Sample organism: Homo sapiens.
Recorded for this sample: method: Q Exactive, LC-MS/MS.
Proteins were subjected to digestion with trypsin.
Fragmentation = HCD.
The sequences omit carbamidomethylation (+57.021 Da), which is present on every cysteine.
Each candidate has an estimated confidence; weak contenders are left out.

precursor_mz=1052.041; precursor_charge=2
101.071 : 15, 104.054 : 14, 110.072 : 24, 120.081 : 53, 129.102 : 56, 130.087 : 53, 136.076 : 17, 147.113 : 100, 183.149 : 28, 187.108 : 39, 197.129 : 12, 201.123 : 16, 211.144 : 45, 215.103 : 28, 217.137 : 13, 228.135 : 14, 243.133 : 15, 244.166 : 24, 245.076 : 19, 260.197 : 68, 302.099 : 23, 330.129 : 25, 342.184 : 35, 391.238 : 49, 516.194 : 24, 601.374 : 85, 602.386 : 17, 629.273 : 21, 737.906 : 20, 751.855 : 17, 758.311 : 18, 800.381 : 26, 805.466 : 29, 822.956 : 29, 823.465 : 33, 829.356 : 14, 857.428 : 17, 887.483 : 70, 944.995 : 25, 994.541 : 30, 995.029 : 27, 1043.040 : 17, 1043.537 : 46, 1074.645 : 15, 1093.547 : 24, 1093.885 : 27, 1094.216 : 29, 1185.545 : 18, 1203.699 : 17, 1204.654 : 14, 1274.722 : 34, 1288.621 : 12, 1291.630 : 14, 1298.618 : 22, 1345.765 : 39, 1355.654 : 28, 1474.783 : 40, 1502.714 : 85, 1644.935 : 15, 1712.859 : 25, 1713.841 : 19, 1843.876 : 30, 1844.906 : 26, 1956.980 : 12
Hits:
1. DVDEGLEAAERIGFPLMIK (prob. 0.99)
Mods: none | Calculated mass: 2102.0718 Da | Share of listed intensity explained: 81% | Bonds covered: 18 of 18 | From protein: Acetyl-CoA carboxylase 2 (ACACB, O00763) | Residues: 436-454 | Precursor neutral mass: 2102.067 Da | Order taken from the database: none
Ions assigned: 147.113 is y1, 1502.714 is b14, 601.374 is y5, 887.483 is y16 2+, 260.197 is y2, 129.102 is y1-H2O, 120.081 is imm(F), 130.087 is y1-NH3, 391.238 is y3, 1043.537 is p-NH3 2+, 211.144 is internal PL, 1474.783 is y13, 1345.765 is y12, 187.108 is a2, 342.184 is internal PLM, 1274.722 is y11, 823.465 is y15 2+ iso1, 1843.876 is b17, 994.541 is y18 2+, 805.466 is y7, 822.956 is y15 2+, 215.103 is b2, 1355.654 is b13, 183.149 is internal PL-CO, 800.381 is b15 2+, 944.995 is y17 2+, 1712.859 is b16, 330.129 is b3, 516.194 is b5, 302.099 is internal DEG, 1298.618 is b12, 629.273 is b6, 737.906 is y13 2+, 245.076 is internal DE, 758.311 is b7, 1185.545 is b11, 1203.699 is y10, 1043.040 is p-H2O 2+, 751.855 is b14 2+, 243.133 is internal LE, 1074.645 is y9, 1644.935 is y15, 104.054 is imm(M), 829.356 is b8, 1956.980 is b18